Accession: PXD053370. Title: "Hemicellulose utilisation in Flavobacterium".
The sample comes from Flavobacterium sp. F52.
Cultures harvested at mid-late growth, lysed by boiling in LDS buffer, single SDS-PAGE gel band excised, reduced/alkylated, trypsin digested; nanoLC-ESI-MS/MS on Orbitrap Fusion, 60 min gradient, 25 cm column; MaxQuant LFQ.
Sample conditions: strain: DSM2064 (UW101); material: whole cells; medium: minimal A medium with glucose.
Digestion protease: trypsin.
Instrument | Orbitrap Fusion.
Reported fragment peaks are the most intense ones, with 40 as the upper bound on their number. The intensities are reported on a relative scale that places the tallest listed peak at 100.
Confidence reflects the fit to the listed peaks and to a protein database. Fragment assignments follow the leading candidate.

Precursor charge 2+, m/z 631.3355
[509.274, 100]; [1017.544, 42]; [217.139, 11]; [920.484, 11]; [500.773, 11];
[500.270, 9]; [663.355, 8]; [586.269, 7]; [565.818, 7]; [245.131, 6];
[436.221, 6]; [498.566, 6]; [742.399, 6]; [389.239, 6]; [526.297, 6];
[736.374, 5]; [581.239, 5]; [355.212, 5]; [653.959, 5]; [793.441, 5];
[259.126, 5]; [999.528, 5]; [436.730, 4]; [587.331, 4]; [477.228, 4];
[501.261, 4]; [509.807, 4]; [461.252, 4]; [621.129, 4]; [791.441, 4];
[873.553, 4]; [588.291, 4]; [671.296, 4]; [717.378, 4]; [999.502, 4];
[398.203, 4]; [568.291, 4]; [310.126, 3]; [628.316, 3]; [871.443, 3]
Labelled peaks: 389.239 -> y(3) +LEK, 526.297 -> y(4) +H, 663.355 -> y(5) +H, 791.441 -> y(6) +K, 920.484 -> y(7) +E, 1017.544 -> y(8) +P, 509.274 -> y(8)++, 565.818 -> y(9)++ +L, 245.131 -> b(2) +ML, 736.374 -> b(6), 259.126 -> y(2)-NH3, 999.528 -> y(8)-H2O, 500.270 -> y(8)-H2O++, 217.139 -> a(2), 742.399 -> int PEKHHL, 500.773 -> y(8)-H2O++ iso1
Possible sequences:
#1 MLPEKHHLEK, probability 0.99
Mods: none; Elemental formula: C56H92N16O15S; Theoretical neutral mass: 1260.6649 Da; Mass error: -6.7 ppm; Explained intensity: 70%; Bonds covered: 7 of 9; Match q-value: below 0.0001; Source protein: DGTPase (dgt, A0AAC9CY04); Residues: 404-413; Residues the ladder does not order: L8-K10